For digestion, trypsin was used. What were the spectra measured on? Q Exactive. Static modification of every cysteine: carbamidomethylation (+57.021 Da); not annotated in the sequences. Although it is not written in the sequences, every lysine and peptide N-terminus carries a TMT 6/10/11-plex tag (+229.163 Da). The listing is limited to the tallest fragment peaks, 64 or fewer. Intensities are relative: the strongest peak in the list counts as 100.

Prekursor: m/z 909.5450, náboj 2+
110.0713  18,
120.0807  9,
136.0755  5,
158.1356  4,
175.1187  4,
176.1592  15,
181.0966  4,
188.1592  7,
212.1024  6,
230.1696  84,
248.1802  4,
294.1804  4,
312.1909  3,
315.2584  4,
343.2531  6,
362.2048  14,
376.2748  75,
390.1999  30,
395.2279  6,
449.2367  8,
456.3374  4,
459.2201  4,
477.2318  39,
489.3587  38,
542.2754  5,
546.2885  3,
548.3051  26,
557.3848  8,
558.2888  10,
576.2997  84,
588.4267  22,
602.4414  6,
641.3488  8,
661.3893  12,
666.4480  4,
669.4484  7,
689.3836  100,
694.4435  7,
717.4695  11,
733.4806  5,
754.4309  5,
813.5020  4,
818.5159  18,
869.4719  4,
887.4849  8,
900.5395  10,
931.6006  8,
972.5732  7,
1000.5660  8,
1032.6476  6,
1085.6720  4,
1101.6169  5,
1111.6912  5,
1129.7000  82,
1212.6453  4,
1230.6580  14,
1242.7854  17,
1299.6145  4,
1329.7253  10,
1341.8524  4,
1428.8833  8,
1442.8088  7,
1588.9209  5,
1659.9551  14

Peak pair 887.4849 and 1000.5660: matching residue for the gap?
gap=113.0811; residue=leucine or isoleucine (L/I); residue mass=113.0841

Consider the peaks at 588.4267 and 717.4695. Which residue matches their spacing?
Subtraction gives 129.0428, which matches the residue mass of glutamate (E) (129.0426).

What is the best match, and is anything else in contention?
CSVLPTLTEVIK - 0.99

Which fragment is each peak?
376.2748 y1; 489.3587 y2; 588.4267 y3; 717.4695 y4; 818.5159 y5; 931.6006 y6; 1032.6476 y7; 1129.7000 y8; 1242.7854 y9; 1341.8524 y10; 1428.8833 y11; 390.1999 b1; 477.2318 b2; 576.2997 b3; 689.3836 b4; 887.4849 b6; 1000.5660 b7; 1101.6169 b8; 1230.6580 b9; 1329.7253 b10; 1442.8088 b11; 1111.6912 y8-H2O; 459.2201 b2-H2O; 558.2888 b3-H2O; 869.4719 b6-H2O; 1212.6453 b9-H2O; 362.2048 a1; 449.2367 a2; 548.3051 a3; 661.3893 a4; 972.5732 a7; 900.5395 precursor-H2O^2+; 294.1804 int(LPT-H2O); 312.1909 int(LPT); 641.3488 int(PTLTEV); 230.1696 intact tag

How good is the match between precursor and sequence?
The m/z should be 909.5442 in theory, so the error is +0.9 ppm.